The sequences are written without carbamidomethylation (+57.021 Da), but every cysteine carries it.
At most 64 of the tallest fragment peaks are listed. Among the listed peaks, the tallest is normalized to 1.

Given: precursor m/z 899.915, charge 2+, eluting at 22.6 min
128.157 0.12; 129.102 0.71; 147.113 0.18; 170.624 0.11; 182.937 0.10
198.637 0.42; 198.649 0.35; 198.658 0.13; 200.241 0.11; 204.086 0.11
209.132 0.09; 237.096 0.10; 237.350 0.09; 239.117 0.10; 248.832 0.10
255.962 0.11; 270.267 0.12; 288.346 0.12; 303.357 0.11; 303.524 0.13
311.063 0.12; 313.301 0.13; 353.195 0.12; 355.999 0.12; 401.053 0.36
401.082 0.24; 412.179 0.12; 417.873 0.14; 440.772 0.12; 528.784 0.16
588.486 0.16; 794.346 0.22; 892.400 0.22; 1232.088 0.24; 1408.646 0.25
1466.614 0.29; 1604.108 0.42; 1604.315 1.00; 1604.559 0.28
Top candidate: KFDEKEDISCTNNAK, 90%
Mods: only the fixed ones
Molecular formula: C74H119N21O29S
Theoretical neutral mass: 1797.8203 Da
Share of listed intensity explained: 19%
Bond coverage: 4 of 14
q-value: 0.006
Observed mass: 1797.815 Da
Residues whose order the peaks leave open: K1-D3, E4-D7, S9-A14
Ion assignments: 147.113 y1; 794.346 y7; 1408.646 y12; 892.400 b7; 129.102 y1-H2O

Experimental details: The sample comes from Schistosoma mansoni. Adult worms perfused from mice at 45 days, fixed in RNAlater, microdissected; sonicated, RapiGest denaturation, reduction/alkylation, trypsin digestion; nano-LC-MS/MS DDA on Q Exactive HF, Orbitrap Fusion (CID/HCD) or Q Exactive (geLC). Conditions of this sample: material: esophageal fragment; time: adult, 45 days after mouse infection. The proteins were cleaved with trypsin.